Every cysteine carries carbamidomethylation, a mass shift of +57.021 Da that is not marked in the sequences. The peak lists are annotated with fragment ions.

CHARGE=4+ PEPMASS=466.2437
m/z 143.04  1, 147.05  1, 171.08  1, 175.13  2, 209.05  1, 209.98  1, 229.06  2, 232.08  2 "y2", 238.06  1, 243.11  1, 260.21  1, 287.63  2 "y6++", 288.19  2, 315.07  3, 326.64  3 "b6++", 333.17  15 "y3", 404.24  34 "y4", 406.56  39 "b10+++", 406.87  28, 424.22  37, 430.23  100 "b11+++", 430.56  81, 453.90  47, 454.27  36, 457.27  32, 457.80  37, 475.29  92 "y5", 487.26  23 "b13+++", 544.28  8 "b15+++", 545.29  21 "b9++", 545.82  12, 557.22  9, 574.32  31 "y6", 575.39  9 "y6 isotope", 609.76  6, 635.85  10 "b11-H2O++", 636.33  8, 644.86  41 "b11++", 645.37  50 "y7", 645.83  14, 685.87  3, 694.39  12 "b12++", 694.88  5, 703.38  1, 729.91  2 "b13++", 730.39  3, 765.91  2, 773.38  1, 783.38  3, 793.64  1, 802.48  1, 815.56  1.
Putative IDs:
1. TGRVHTHYHQAVAATGR, probability 0.99
Elemental formula: C79H124N30O23
Calculated monoisotopic mass: 1860.9456 Da
Precursor mass error: +0.1 ppm
Matched intensity: 56%
From protein: DNA polymerase I (polA, A0A1E7YJU1)
Location: 616-632
Protein's organism: Acidithiobacillus caldus
Neutral mass: 1860.946 Da
Residues the ladder does not order: T1-T6, H7-H9, G16-R17

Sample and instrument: The sample material stems from Acidithiobacillus caldus. The sample: material: planktonic cells. The protein sample was treated with trypsin for digestion. Instrument used: LTQ Orbitrap Elite. Fragment masses are of low resolution, good to about 0.5 m/z.